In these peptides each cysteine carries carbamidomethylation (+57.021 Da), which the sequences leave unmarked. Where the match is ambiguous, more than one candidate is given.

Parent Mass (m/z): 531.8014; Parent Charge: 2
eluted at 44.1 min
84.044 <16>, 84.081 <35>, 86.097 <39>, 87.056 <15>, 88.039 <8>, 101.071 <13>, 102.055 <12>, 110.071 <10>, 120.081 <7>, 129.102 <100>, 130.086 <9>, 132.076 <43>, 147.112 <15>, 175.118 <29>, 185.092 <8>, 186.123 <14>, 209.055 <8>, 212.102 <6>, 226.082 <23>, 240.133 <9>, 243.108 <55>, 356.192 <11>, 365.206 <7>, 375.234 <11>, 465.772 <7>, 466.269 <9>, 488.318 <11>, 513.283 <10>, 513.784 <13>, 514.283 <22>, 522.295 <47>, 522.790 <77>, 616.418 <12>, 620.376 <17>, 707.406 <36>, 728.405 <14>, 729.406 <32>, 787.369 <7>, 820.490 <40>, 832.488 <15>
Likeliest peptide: NQISPTFKK (99%)
Modified residues: none; Chemical formula: C48H79N13O14; Theoretical neutral mass: 1061.5869 Da; Error: +1.2 ppm; Share of listed intensity explained: 61%; Bonds covered: 4 of 8; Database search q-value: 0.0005; Peptide ends: one end was not made by the enzyme; Residues the ladder does not order: N1-Q2, P5-K8
Fragment assignments: y1 (147.11) | y5 (620.38) | y6 (707.41) | y7 (820.49) | b2 (243.11) | b3 (356.19) | y1-H2O (129.10) | y1-NH3 (130.09) | y8-H2O++ (465.77) | y8-NH3++ (466.27) | b2-NH3 (226.08) | a1 (87.06) | p-H2O++ (522.79) | internal SP (185.09) | imm Q-NH3 (84.04) | imm K-NH3 (84.08) | imm L/I (86.10) | imm Q (101.07) | imm F (120.08)

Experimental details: Organisms in this study: Homo sapiens and Mus musculus. Proteolysis was carried out with trypsin. The peptides were measured on Q Exactive.